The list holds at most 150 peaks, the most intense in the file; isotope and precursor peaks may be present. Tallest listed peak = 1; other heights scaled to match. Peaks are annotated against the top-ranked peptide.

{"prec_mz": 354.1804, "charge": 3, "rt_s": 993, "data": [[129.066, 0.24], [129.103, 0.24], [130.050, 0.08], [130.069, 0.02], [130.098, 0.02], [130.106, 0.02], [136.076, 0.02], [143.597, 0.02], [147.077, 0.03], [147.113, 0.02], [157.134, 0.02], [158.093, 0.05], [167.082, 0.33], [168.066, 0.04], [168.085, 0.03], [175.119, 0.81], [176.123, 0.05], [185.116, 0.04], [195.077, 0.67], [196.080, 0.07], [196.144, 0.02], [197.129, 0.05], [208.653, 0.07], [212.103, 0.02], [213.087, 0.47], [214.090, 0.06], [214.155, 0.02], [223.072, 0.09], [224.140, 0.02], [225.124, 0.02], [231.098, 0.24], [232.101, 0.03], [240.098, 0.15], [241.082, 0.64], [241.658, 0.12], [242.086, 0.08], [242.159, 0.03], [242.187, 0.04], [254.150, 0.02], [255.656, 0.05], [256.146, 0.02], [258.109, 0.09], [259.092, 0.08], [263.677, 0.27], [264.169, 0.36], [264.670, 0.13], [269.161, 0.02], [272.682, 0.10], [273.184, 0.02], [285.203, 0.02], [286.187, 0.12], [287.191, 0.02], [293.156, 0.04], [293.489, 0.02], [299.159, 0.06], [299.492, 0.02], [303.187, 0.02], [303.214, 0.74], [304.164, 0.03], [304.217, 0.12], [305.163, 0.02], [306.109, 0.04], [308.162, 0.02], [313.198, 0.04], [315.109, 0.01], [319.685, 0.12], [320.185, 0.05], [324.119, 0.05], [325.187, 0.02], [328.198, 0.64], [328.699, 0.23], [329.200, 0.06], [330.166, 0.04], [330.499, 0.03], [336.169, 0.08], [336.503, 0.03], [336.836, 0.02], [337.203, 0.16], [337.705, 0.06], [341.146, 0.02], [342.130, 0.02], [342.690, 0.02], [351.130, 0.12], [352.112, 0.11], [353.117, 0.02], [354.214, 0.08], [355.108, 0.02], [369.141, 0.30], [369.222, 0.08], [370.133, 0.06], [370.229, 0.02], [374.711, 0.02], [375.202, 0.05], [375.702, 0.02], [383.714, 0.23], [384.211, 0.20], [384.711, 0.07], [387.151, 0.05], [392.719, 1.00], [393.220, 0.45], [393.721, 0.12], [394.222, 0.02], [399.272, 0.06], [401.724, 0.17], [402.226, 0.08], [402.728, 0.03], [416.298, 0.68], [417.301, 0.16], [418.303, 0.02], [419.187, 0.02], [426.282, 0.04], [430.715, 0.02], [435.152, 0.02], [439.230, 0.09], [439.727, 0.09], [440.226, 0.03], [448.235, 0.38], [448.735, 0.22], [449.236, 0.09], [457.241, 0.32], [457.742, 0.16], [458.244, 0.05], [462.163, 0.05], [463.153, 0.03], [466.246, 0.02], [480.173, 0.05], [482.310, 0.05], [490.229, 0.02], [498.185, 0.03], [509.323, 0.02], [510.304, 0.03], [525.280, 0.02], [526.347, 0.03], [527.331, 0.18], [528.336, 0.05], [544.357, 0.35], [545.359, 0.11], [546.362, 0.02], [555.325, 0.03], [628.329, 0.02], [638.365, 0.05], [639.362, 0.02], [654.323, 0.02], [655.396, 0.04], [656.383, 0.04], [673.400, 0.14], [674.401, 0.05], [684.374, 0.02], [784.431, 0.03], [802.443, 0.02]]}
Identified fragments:
| m/z | ion |
|---|---|
| 175.119 | y1 +R |
| 303.214 | y2 +K |
| 416.298 | y3 +L |
| 208.653 | y3^2 |
| 544.357 | y4 +Q |
| 272.682 | y4^2 |
| 673.400 | y5 +E |
| 337.203 | y5^2 |
| 802.443 | y6 +E |
| 401.724 | y6^2 |
| 466.246 | y7^2 +E |
| 259.092 | b2 +EE |
| 158.093 | y1-NH3 |
| 285.203 | y2-H2O |
| 286.187 | y2-NH3 |
| 143.597 | y2-NH3^2 |
| 399.272 | y3-NH3 |
| 526.347 | y4-H2O |
| 527.331 | y4-NH3 |
| 264.169 | y4-NH3^2 |
| 655.396 | y5-H2O |
| 328.198 | y5-H2O^2 |
| 784.431 | y6-H2O |
| 392.719 | y6-H2O^2 |
| 457.241 | y7-H2O^2 |
| 241.082 | b2-H2O |
| 231.098 | a2 |
| 240.098 | internal EQ-H2O |
| 242.187 | internal LK |
| 258.109 | internal EQ |
| 369.141 | internal EEQ-H2O |
| 387.151 | internal EEQ |
| 176.123 | y1 13C |
| 232.101 | a2 13C |
| 242.086 | b2-H2O 13C |
| 264.670 | y4-NH3^2 13C |
| 273.184 | y4^2 13C |
| 287.191 | y2-NH3 13C |
| 304.217 | y2 13C |
| 328.699 | y5-H2O^2 13C |
| 329.200 | y5-H2O^2 13C2 |
| 337.705 | y5^2 13C |
| 393.220 | y6-H2O^2 13C |
| 393.721 | y6-H2O^2 13C2 |
| 394.222 | y6-H2O^2 13C3 |
| 402.226 | y6^2 13C |
| 402.728 | y6^2 13C2 |
| 417.301 | y3 13C |
| 418.303 | y3 13C2 |
| 457.742 | y7-H2O^2 13C |
| 458.244 | y7-H2O^2 13C2 |
| 528.336 | y4-NH3 13C |
| 545.359 | y4 13C |
| 546.362 | y4 13C2 |
| 674.401 | y5 13C |
Likeliest peptide: EEEEQLKR, very high
Calculated monoisotopic mass: 1059.5197 Da
Mass error: -0.3 ppm
Share of listed intensity explained: 60%
Cleavages seen: 7 of 7
From protein: Gap junction alpha-3 protein (GJA3, Q9Y6H8)
Neutral mass: 1059.519 Da

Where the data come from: Taxon: Homo sapiens. Sample conditions: material: lens fiber cells; extract: urea-insoluble fraction. Protease for the digest: trypsin. Instrument and fragmentation method: Q Exactive, HCD.